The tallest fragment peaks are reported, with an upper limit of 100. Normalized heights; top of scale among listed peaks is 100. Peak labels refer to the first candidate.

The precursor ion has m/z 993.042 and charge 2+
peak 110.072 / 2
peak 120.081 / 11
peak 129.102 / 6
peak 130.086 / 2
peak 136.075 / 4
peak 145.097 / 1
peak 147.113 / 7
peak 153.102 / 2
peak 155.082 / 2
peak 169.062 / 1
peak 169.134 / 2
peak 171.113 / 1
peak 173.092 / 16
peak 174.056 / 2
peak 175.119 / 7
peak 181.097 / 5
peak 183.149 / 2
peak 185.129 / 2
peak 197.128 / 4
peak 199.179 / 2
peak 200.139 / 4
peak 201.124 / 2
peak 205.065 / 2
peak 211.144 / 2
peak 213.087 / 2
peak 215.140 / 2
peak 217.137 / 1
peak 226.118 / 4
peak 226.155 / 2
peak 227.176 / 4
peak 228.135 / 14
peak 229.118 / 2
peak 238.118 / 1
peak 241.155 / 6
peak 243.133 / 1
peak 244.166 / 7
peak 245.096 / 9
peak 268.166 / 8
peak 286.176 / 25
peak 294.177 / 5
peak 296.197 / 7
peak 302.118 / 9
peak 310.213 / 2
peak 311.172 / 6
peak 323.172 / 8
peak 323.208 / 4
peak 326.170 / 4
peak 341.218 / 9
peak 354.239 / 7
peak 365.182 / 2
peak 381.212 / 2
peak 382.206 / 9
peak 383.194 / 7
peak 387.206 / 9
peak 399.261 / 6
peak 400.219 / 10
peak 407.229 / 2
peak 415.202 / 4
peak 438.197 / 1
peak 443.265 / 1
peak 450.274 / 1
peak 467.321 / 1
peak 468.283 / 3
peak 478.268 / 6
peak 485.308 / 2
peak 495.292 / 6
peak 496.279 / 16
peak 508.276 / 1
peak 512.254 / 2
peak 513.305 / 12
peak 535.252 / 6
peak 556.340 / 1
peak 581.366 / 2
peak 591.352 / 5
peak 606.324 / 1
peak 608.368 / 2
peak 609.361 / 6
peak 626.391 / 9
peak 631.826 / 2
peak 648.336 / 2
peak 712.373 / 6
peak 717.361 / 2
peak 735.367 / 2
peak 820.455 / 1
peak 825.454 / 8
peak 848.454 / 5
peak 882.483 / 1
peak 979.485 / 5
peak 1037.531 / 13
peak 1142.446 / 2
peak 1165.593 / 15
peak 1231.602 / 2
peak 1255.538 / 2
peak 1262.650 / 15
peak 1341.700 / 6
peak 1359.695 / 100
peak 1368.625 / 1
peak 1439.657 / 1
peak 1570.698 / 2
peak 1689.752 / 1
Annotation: 120.081: immonium F, 129.102: y1-H2O, 130.086: y1-NH3, 145.097: a2, 147.113: y1, 155.082: b2-H2O, 173.092: b2, 183.149: internal IP-CO, 185.129: internal AL, 199.179: internal LL-CO, 200.139: internal LN-CO, 201.124: internal LS, 211.144: internal IP, 213.087: internal PD, 226.118: internal PGA, 227.176: internal LL, 228.135: internal LN, 229.118: internal DL, 268.166: b3-H2O, 286.176: b3, 294.177: y2, 323.172: internal PPGA, 326.170: internal PDL, 341.218: internal LLN, 381.212: y3, 399.261: b4, 438.197: internal PGAPD, 485.308: a5, 495.292: b5-H2O, 496.279: b5-NH3, 512.254: y4, 513.305: b5, 535.252: internal PPGAPD, 608.368: b6-H2O, 609.361: b6-NH3, 626.391: b6, 631.826: y12^2, 712.373: y6, 825.454: y7, 1037.531: y9, 1165.593: y11, 1262.650: y12, 1341.700: y13-H2O, 1359.695: y13
Match: TALLNIPPGAPDLSIMSFK - 99%
Modifications: none | Elemental formula: C91H149N21O26S | Monoisotopic mass: 1984.0703 Da | Matched intensity: 67% | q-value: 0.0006 | Observed mass: 1984.069 Da

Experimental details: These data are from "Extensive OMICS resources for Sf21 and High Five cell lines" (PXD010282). The study's record names Spodoptera frugiperda and Trichoplusia ni. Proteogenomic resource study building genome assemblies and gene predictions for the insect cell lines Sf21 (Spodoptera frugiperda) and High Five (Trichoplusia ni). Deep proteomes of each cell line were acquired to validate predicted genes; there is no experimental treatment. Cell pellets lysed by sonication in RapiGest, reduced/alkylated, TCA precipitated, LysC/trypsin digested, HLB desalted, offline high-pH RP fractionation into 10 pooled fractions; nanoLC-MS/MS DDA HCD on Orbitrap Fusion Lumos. Sample conditions: strain: Sf21; material: cells; extract: tryptic peptides, high pH reversed-phase prefractionated; method: MaxQuant Andromeda peak list, HCD FTMS. Digested with trypsin. Fragment m/z values are singly charged equivalents where a charge could be assigned, and as recorded otherwise.